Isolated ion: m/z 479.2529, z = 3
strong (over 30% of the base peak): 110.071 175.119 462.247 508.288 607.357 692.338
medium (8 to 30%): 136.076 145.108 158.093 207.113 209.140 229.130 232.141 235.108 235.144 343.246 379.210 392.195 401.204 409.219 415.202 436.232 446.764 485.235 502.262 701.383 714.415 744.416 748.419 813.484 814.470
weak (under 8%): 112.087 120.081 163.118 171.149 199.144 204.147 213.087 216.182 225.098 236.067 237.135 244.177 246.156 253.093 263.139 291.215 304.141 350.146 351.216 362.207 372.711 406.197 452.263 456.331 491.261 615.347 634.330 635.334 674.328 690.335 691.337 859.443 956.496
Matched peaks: y1 at 175.119 | y2 at 246.156 | y3 at 409.219 | y4 at 508.288 | y5 at 607.357 | y6 at 744.416 | y6^2+ at 372.711 | y7 at 859.443 | y8 at 956.496 | b1 at 232.141 | b2 at 379.210 | b5 at 692.338 | b6^2+ at 415.202 | y1-17 at 158.093 | y2-17 at 229.130 | y3-17 at 392.195 | y4-17 at 491.261 | b3-18 at 462.247 | b5-18 at 674.328 | b6-18^2+ at 406.197 | a1 at 204.147 | a2 at 351.216 | a3 at 452.263 | int(VV-28) at 171.149 | int(VV) at 199.144 | int(YA-28) at 207.113 | int(HV-28) at 209.140 | int(PD) at 213.087 | int(DH-28) at 225.098 | int(YA) at 235.108 | int(VY-28) at 235.144 | int(HV) at 237.135 | int(DH) at 253.093 | int(VY) at 263.139 | int(PDH) at 350.146 | int(VVY) at 362.207 | imm. H at 110.071 | imm. R-17 at 112.087 | imm. F at 120.081 | imm. Y at 136.076 | cleaved tag at 145.108
Sequence: (itraq4)-SFTPDHVVYAR
P(correct): 99%
Chemical formula: C63[13C]3H98N17[15N]O18
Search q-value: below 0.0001
From protein: Caveolae-associated protein 1 (Cavin1, O54724)
Protein positions: 302-312
Measured neutral mass: 1434.737 Da
Order not shown by the fragments: none

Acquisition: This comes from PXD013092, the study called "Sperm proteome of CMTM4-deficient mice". This one is from Mus musculus. Experimental condition: material: sperm; itraq mix: Cmtm4 knockout and wild type. The digest was prepared with trypsin. Which instrument? Q Exactive.